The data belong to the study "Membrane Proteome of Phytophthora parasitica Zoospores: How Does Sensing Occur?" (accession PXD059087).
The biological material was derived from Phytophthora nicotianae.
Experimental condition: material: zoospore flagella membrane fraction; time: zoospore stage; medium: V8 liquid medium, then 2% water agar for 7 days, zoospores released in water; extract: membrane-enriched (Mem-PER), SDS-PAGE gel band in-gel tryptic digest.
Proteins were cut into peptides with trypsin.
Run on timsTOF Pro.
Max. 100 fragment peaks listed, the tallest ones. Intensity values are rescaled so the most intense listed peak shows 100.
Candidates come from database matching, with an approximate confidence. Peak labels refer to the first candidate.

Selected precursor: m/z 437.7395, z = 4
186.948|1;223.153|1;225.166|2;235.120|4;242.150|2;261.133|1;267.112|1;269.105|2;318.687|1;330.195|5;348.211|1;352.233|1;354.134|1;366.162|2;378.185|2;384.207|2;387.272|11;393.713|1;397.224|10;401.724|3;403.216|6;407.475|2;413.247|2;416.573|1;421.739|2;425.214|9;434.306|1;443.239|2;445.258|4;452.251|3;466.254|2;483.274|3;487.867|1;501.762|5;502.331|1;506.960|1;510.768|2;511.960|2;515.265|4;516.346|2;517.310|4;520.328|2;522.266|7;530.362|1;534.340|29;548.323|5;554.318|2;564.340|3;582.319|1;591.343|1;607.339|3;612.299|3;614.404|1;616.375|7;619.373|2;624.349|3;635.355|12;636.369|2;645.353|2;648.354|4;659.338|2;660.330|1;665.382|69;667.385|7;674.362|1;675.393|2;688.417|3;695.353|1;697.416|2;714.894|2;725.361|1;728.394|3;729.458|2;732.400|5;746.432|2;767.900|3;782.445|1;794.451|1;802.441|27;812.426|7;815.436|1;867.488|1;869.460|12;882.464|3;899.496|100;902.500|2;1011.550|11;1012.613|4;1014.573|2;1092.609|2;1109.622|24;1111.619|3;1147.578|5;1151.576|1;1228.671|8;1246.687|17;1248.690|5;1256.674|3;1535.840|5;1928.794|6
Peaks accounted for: [(387.272, "y3"), (534.340, "y4"), (665.382, "y5"), (802.441, "y6"), (401.724, "y6 2+"), (899.496, "y7"), (1109.622, "y9"), (1246.687, "y10"), (517.310, "y4-NH3"), (648.354, "y5-NH3"), (882.464, "y7-NH3"), (1092.609, "y9-NH3"), (714.894, "y12-H2O 2+"), (235.120, "int HP"), (269.105, "int HM"), (366.162, "int PHM"), (378.185, "int MFV"), (425.214, "int SSIH"), (445.258, "int HPLP"), (612.299, "int PHMFV")]
Proposed sequence: DVSSIHPLPHMFVIR, firm
PTMs: none | Formula: C80H126N22O20S | Monoisotopic mass: 1746.9239 Da | Error: +2.8 ppm | Matched intensity: 57% | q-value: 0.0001